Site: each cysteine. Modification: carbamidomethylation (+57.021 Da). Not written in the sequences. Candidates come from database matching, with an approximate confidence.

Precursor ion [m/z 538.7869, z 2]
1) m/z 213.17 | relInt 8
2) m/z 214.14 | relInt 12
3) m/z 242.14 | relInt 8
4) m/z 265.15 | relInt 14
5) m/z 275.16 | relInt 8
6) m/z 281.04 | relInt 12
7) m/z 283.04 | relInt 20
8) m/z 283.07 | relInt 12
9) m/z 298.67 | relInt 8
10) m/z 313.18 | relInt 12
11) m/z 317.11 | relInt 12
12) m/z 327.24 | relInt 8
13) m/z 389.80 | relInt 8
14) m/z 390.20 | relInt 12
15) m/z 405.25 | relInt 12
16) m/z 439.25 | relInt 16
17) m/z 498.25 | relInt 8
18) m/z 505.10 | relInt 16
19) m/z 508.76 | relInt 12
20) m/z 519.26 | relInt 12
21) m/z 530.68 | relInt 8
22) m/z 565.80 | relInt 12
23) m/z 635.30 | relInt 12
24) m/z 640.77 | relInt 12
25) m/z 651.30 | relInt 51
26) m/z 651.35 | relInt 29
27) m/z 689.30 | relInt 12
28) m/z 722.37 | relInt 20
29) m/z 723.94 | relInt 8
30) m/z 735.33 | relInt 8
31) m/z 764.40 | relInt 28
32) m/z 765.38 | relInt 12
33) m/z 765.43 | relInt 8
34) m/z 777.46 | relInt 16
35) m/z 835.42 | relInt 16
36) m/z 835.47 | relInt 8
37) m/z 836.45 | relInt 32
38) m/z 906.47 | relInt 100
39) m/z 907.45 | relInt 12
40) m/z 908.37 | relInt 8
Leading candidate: AVAALDFNGAK
P(correct): 90%
Other contenders: none
Chemical formula: C48H77N13O15; Error: -6.5 ppm; Explained intensity: 35%; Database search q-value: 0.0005; Precursor neutral mass: 1075.559 Da; Order not fixed by the main ion series: A1-V2, D6-K11
What each peak is: y6 (651.30), y7 (764.40), y8 (835.42), y9 (906.47), b3 (242.14), b4 (313.18), y5-NH3 (519.26)

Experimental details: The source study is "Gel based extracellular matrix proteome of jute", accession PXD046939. The specimen is from Corchorus olitorius. Protein digestion was performed with trypsin. Run on TripleTOF 6600.